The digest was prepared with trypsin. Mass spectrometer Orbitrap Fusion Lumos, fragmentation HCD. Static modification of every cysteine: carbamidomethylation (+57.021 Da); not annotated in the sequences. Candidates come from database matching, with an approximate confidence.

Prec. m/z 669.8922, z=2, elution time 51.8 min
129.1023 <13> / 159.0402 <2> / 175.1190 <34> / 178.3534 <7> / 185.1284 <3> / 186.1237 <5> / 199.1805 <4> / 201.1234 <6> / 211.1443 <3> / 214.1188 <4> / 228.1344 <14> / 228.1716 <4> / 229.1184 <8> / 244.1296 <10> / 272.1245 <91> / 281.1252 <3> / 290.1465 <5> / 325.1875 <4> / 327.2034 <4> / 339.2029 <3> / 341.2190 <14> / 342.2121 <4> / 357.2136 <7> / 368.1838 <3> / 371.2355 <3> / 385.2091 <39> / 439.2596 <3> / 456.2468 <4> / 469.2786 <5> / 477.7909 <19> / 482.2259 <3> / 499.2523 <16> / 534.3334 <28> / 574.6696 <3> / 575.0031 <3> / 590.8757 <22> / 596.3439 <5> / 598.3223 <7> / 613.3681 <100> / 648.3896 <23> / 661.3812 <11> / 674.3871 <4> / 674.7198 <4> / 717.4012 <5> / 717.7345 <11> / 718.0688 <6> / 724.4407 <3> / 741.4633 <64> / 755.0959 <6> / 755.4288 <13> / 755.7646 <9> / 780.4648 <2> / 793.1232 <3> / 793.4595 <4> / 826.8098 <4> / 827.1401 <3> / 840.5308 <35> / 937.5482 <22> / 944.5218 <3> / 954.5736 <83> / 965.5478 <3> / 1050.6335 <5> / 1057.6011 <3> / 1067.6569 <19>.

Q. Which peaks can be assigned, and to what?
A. 175.12 y1, 290.15 y2, 613.37 y5, 741.46 y6, 371.24 y6^2+, 840.53 y7, 954.57 y8, 477.79 y8^2+, 1067.66 y9, 534.33 y9^2+, 590.88 y10^2+, 159.04 b1, 272.12 b2, 385.21 b3, 499.25 b4, 598.32 b5, 596.34 y5-NH3, 724.44 y6-NH3, 937.55 y8-NH3, 469.28 y8-NH3^2+, 1050.63 y9-NH3, 482.23 b4-NH3, 244.13 a2, 357.21 a3, 661.38 p-NH3^2+, 186.12 NV-CO internal, 201.12 ID-CO internal, 211.14 PL internal, 214.12 NV internal, 228.13 IN internal, 228.17 VK internal, 229.12 ID internal, 327.20 INV internal, 341.22 IIN internal, 342.21 NVK internal

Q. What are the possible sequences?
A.
* [Carbamyl]-DIINVKPLIDR [0.85]
* something else [0.15]

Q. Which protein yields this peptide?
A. Oxygen-evolving enhancer protein 3-1, chloroplastic (PSBQ1, Q9XFT3), residues 133 to 143; it is shared, with other genes numbering 3.

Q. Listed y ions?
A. y1, y2, y5, y6, y7, y8, y9 and y10.